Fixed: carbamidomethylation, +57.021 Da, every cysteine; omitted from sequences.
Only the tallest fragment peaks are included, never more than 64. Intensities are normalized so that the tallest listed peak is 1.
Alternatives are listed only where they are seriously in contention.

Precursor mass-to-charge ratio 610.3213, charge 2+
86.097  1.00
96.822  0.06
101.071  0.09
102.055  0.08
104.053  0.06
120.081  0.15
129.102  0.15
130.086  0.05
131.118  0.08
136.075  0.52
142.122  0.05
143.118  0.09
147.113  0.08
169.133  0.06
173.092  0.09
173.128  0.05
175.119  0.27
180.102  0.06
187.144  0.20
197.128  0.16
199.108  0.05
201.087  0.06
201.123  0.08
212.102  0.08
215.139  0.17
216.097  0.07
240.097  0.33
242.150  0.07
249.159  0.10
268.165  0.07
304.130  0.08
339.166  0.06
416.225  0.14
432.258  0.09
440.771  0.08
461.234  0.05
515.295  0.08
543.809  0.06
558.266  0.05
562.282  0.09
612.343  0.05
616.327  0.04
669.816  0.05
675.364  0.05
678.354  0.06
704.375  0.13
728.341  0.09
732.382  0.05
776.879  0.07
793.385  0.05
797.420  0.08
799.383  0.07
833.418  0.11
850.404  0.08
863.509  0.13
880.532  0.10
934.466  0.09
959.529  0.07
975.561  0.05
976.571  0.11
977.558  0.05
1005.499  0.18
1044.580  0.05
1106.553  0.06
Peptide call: ITATEGDLLMR
Match probability: 0.99
Mods: none | Molecular formula: C51H90N14O18S | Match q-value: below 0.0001 | Precursor neutral mass: 1218.628 Da | Stretches of unproven order: G6-M10
Peak annotations:
- 86.097: Imm-L/I
- 175.119: y1
- 187.144: a2
- 1005.499: y9
- 215.139: b2
- 197.128: b2-18
- 704.375: y6
- 833.418: y7
- 934.466: y8
- 102.055: Imm-E
- 268.165: b3-18
- 1106.553: y10
- 104.053: Imm-M
Probably mixed in: DSISNTAEYGDYVSGPR/3 at m/z 610.94, with y4 416.225, y5 515.295, y6 678.354, y7 793.385, y8 850.404

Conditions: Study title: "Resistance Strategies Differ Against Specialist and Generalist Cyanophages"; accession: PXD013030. Experimental condition: organism: Synechococcus; treatment: cyanophage infection. enzyme=trypsin. Note that the data were acquired on Q Exactive with HCD fragmentation.